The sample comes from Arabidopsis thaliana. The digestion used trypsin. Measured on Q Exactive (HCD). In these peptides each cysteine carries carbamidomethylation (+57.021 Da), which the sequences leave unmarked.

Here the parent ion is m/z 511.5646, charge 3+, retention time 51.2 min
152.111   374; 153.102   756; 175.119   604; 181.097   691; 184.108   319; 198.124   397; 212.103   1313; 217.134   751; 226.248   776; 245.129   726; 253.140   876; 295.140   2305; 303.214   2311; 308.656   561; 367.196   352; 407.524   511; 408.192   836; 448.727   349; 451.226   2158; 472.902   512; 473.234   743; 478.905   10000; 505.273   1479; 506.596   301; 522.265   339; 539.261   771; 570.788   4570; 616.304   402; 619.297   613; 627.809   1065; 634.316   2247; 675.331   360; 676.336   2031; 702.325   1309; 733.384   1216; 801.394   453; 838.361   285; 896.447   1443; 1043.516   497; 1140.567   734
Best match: T[+79.9663]PNPFYVESDKR
Certainty: secure, 99%
Lower-ranked matches: -
Molecular formula: C65H98N17O24P
Calculated mass: 1531.6708 Da
Error: +0.7 ppm
Matched intensity: 90%
Bond coverage: 10 of 11
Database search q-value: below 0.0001
Protein match: DGCR14-like protein (F17A17.13, Q9S7V6)
Residues: 329-340
Organism: Arabidopsis thaliana
Peak assignments:
152.111   374 = y2^2; 153.102   756 = n/a; 175.119   604 = y1; 181.097   691 = b2-98; 184.108   319 = internal PN-28; 198.124   397 = n/a; 212.103   1313 = internal PN; 217.134   751 = internal PF-28; 226.248   776 = n/a; 245.129   726 = internal PF; 253.140   876 = y4^2; 295.140   2305 = b3-98; 303.214   2311 = y2; 308.656   561 = y5-18^2; 367.196   352 = y6^2; 407.524   511 = n/a; 408.192   836 = internal PFY; 448.727   349 = y7^2; 451.226   2158 = y11^3; 472.902   512 = n/a; 473.234   743 = n/a; 478.905   10000 = precursor-98^3; 505.273   1479 = y4; 506.596   301 = n/a; 522.265   339 = y8^2; 539.261   771 = b5-98; 570.788   4570 = y9^2; 616.304   402 = y5-18; 619.297   613 = y10-17^2; 627.809   1065 = y10^2; 634.316   2247 = y5; 675.331   360 = n/a; 676.336   2031 = y11^2; 702.325   1309 = b6-98; 733.384   1216 = y6; 801.394   453 = b7-98; 838.361   285 = n/a; 896.447   1443 = y7; 1043.516   497 = y8; 1140.567   734 = y9